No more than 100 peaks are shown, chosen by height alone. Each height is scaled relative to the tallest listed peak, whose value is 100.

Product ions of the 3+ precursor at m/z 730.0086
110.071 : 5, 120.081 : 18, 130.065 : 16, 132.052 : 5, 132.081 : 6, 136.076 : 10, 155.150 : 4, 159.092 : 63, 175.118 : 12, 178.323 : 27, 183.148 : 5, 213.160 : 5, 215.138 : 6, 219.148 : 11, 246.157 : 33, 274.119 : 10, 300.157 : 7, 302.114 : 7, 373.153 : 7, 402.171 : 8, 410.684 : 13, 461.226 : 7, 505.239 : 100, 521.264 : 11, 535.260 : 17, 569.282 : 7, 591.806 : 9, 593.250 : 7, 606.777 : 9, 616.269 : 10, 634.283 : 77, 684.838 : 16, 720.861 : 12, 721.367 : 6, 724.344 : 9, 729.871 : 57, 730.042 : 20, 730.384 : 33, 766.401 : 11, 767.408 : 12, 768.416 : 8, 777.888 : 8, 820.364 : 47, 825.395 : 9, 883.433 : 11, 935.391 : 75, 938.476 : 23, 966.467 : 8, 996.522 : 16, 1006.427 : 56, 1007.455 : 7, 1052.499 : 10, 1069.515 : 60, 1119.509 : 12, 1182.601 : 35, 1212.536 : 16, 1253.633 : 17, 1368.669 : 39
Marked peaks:
175.118  y1 +R
246.157  y2 +A
505.239  y5 +GSD
634.283  y6 +E
820.364  y7 +W
410.684  y7^2+
935.391  y8 +D
1006.427  y9 +A
1119.509  y10 +I
825.395  b7
938.476  b8 +L
1069.515  b9 +M
535.260  b9^2+
1182.601  b10 +I
591.806  b10^2+
1253.633  b11 +A
1368.669  b12 +D
684.838  b12^2+
1007.455  b18^2+
616.269  y6-H2O
402.171  y7-NH3^2+
724.344  precursor-NH3^3+
215.138  TL internal
274.119  DW-CO internal
300.157  IAD internal
302.114  DW internal
373.153  ADW internal
110.071  immonium H
159.092  immonium W
Leading candidate: WGTLTHELMIADWEGSDAR (0.99)
Modified residues: none
Elemental formula: C96H142N26O31S
Calculated mass: 2187.0055 Da
Mass error: -0.7 ppm
Share of listed intensity explained: 68%
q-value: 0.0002
Protein: Arylamine N-acetyltransferase 1 (FGENESH: predicted gene_7.465, A0A0K3CES0)
Protein's organism: Rhodotorula toruloides
Stretches of unproven order: W1-E7, G15-D17

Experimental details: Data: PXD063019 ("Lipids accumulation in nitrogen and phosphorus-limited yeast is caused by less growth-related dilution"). Species listed for the study: Yarrowia lipolytica and Rhodotorula toruloides. Experimental condition: strain: IFO0880; material: cells; method: label-free data-dependent acquisition, Orbitrap Fusion Lumos. The protein sample was treated with trypsin for digestion. The experiment used HCD for fragmentation.